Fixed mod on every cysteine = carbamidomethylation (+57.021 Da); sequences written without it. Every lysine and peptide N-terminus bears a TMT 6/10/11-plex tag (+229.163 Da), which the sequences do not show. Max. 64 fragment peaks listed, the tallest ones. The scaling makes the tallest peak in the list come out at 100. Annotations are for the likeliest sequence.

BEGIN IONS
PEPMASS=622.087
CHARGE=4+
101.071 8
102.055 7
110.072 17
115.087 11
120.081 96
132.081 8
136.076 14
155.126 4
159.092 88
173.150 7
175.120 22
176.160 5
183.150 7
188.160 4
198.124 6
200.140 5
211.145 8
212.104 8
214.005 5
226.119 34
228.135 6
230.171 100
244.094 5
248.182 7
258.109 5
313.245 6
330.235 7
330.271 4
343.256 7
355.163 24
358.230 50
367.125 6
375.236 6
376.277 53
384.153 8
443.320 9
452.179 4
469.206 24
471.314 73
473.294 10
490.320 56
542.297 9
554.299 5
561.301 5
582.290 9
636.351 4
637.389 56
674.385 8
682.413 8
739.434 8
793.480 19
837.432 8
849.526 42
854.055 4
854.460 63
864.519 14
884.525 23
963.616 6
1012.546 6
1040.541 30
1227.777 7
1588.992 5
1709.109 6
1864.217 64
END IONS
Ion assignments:
376.277 y1
490.320 y2
637.389 y3
793.480 y5
864.519 y6
358.230 b1
471.314 b2
682.413 b4
739.434 b5
854.460 b6
1040.541 b7
473.294 y2-NH3
837.432 b6-NH3
330.235 a1
443.320 a2
1012.546 a7
183.150 internal-LP-CO
198.124 internal-PQ-CO
200.140 internal-NI-CO
211.145 internal-LP
212.104 internal-PN
226.119 internal-PQ
228.135 internal-NI
244.094 internal-EN
258.109 internal-QE
355.163 internal-PQE
384.153 internal-PNGD
469.206 internal-PQEN
582.290 internal-PQENI
101.071 imm Q
102.055 imm E
120.081 imm F
159.092 imm W
230.171 cleaved tag
Interpretation: QLPNGDWPQENIAGVFNK [99%]
Modifications: only the fixed ones | Molecular formula: C107[13C]8H175N27[15N]2O32 | Calculated monoisotopic mass: 2484.3167 Da | Share of listed intensity explained: 74% | Species: Homo sapiens | Neutral mass: 2484.319 Da

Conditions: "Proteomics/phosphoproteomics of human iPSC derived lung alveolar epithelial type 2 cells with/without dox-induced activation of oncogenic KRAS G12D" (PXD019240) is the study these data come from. Derived from Homo sapiens. Sample conditions: strain: iPSC line with NKX2-1 GFP and SFTPC tdTomato reporters; material: iPSC-derived alveolar epithelial type 2 cells; genotype: doxycycline-inducible KRAS G12D in AAVS1; extract: whole proteome; tmt mix: doxycycline vs vehicle. The proteins had been digested by trypsin. Recorded on Q Exactive HF-X. The peak lists were processed by MaxQuant, which moves fragments of known charge to their 1+ m/z.